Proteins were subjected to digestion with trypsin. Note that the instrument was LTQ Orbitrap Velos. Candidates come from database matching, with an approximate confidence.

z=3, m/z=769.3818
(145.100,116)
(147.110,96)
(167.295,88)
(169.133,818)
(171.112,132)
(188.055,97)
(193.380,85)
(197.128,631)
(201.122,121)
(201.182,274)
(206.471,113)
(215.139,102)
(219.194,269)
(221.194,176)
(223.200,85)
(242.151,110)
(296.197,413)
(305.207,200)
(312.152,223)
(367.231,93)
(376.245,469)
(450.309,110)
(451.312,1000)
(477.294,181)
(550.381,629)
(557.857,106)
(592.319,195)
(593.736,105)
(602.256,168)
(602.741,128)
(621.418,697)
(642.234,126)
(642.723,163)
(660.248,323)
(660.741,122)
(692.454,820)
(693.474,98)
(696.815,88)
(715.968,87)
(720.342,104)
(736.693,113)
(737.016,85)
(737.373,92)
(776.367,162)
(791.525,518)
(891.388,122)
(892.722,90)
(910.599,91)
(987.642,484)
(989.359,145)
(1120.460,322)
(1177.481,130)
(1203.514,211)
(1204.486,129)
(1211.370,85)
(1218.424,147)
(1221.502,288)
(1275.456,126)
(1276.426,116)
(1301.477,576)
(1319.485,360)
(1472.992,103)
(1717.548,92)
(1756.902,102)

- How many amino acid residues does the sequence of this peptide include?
  Peptide length = 16 residues.

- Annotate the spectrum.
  {"451.312": "y1", "550.381": "y2", "621.418": "y3", "692.454": "y4", "791.525": "y5", "987.642": "y7", "376.245": "b1", "477.294": "b2", "592.319": "b3", "989.359": "b6", "1218.424": "b8", "1319.485": "b9", "776.367": "b5-H3PO4", "891.388": "b6-H3PO4", "1120.460": "b8-H3PO4", "1221.502": "b9-H3PO4", "1301.477": "b9-H2O", "169.133": "int. PV-CO", "171.112": "int. VA", "197.128": "int. PV", "367.231": "int. PVVA", "305.207": "cleaved tag"}

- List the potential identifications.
  [iTRAQ8plex]-ATDS[Phospho]DDNDTPVVAAVK[iTRAQ8plex]
How sure: confident, 99%